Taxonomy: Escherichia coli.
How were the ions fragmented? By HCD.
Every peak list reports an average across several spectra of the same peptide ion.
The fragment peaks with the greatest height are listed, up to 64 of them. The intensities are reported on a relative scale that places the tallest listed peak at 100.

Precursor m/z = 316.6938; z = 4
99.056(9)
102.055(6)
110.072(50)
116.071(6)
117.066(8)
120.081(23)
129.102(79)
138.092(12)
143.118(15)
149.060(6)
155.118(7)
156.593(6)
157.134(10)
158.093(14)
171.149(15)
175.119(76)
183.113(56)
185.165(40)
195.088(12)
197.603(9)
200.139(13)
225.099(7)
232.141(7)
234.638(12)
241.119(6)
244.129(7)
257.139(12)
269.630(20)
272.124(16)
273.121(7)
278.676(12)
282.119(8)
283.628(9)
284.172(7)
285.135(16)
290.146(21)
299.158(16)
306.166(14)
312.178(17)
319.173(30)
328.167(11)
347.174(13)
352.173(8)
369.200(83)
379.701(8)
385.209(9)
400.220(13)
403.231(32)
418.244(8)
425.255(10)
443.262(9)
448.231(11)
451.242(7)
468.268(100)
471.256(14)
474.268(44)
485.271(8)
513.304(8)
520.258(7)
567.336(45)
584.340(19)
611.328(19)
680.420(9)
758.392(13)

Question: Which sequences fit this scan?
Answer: IAKN[Deamidated]GVIVVGHR
Confidence: 99%

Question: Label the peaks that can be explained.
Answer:
imm(H)	110.072
y2²⁺	156.593
a2	157.134
y1-NH3	158.093
y1	175.119
y4²⁺	234.638
int(N[Deamidated]GV)	272.124
y5²⁺	284.172
y2	312.178
y3-NH3	352.173
y3	369.200
int(N[Deamidated]GVI)	385.209
int(KN[Deamidated]GV)	400.220
y4-NH3	451.242
y4	468.268
b5	485.271
y5	567.336
b6	584.340
y6	680.420

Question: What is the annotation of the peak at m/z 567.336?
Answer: Ion y5 is the peak at m/z 567.336: the last 5 residues (VVGHR), charge 1+.

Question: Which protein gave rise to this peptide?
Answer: Glutamate/aspartate import solute-binding protein (gltI, P37902), residues 36 to 47.

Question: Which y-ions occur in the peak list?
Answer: y1, y2, y3, y4, y5 and y6.

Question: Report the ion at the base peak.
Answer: At m/z 468.268 the ion is y4, which denotes the last 4 residues (VGHR), charge 1+.